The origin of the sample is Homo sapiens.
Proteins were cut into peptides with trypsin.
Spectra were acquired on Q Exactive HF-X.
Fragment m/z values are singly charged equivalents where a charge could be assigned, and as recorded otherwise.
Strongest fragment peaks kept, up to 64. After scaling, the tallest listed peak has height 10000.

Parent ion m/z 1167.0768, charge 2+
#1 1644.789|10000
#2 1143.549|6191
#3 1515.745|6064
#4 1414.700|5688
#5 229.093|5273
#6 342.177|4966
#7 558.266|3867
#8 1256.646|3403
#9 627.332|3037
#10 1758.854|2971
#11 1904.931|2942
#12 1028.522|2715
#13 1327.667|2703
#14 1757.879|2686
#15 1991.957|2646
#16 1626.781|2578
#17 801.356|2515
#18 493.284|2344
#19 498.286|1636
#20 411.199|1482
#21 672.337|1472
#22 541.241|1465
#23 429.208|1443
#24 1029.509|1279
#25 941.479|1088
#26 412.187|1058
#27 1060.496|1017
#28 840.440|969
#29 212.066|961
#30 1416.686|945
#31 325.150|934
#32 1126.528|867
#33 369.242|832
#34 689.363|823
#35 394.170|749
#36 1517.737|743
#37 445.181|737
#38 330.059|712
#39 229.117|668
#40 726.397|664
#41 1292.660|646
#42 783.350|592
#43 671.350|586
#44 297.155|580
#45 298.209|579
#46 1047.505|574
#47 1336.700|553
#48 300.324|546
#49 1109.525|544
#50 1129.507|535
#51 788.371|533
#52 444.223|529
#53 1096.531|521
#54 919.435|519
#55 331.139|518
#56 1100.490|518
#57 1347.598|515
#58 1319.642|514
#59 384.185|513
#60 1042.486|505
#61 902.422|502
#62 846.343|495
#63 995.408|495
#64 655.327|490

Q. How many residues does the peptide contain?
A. It has 21 residues.

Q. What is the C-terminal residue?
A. Lysine, K.

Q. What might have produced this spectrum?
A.
1) NNLSFIETSALDSTNVEEAFK(+4) [0.99]

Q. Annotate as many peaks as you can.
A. b2-NH3 (212.066) | b2 (229.093) | internal-LD (229.117) | y2 (298.209) | b3-NH3 (325.150) | b3 (342.177) | y3 (369.242) | b4-H2O (411.199) | b4-NH3 (412.187) | b4 (429.208) | y4 (498.286) | b5-H2O (558.266) | y5 (627.332) | y12-H2O++ (655.327) | b6-H2O (671.350) | b6-NH3 (672.337) | b6 (689.363) | y6 (726.397) | y7 (840.440) | b8-NH3 (902.422) | y8 (941.479) | y9 (1028.522) | b10-NH3 (1060.496) | y10-NH3 (1126.528) | y10 (1143.549) | y11 (1256.646) | y12 (1327.667) | y13 (1414.700) | y14 (1515.745) | y15-H2O (1626.781) | y15 (1644.789) | y16 (1757.879) | y17 (1904.931) | y18 (1991.957)